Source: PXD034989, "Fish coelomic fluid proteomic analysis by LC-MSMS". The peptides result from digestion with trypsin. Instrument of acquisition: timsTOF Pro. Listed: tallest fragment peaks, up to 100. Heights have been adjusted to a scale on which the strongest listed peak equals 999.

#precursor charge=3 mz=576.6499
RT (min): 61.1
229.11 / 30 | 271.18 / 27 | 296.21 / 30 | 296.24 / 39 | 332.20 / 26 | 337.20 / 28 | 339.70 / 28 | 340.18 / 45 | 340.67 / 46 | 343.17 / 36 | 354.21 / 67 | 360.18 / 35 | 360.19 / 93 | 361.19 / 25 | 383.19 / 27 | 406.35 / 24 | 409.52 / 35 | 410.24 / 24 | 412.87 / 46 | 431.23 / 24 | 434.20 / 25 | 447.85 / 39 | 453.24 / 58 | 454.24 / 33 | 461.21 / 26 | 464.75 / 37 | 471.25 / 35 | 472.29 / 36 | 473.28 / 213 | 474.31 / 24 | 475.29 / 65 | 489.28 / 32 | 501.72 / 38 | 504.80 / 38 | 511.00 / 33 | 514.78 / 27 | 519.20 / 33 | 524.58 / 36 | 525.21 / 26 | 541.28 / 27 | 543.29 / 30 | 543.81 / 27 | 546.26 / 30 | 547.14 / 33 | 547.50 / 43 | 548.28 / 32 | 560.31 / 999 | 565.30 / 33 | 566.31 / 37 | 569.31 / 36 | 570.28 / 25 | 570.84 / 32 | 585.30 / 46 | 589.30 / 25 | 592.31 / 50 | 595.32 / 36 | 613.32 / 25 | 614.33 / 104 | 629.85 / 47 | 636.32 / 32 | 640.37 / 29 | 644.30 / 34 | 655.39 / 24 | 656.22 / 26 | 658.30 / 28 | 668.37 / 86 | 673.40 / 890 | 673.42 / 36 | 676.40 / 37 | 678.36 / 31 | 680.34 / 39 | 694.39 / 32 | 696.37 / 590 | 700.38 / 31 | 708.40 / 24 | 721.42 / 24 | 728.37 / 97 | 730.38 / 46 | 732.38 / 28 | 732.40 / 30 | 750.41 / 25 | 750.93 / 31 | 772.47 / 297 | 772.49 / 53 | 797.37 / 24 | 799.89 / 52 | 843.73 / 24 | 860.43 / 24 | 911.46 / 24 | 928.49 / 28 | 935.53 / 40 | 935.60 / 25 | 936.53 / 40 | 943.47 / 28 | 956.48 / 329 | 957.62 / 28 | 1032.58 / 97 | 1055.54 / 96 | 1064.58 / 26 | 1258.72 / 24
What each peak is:
y3 +ANR 360.19
y4 +L 473.28
y5 +S 560.31
y6 +L 673.40
y6^2 337.20
y7 +V 772.47
y8 +Y 935.53
y9 +P 1032.58
y14^2 750.41
b2 +DL 229.11
b4 +NK 471.25
b7 +PGA 696.37
b9 +PY 956.48
b10 +V 1055.54
y3-NH3 343.17
y5-NH3 543.29
y6-H2O 655.39
y10-NH3^2 543.81
b4-H2O 453.24
b4-NH3 454.24
b7-H2O 678.36
b7-NH3^2 340.18
a7 668.37
a9 928.49
int(KPGA) 354.21
int(APYV) 431.23
int(PGAPYV) 585.30
y8 M+1 936.53
Suggested sequence: DLNKPGAPYVLSLANR
Probability correct: 0.99
Runners-up: none
Mods: none
Molecular formula: C77H126N22O23
Explained intensity: 64%
Source protein: Leukocyte elastase inhibitor (LOC113059422, A0A6P6LGF5)
Neutral mass: 1726.928 Da
Order not shown by the fragments: D1-L2, N3-K4, P5-A7, A14-R16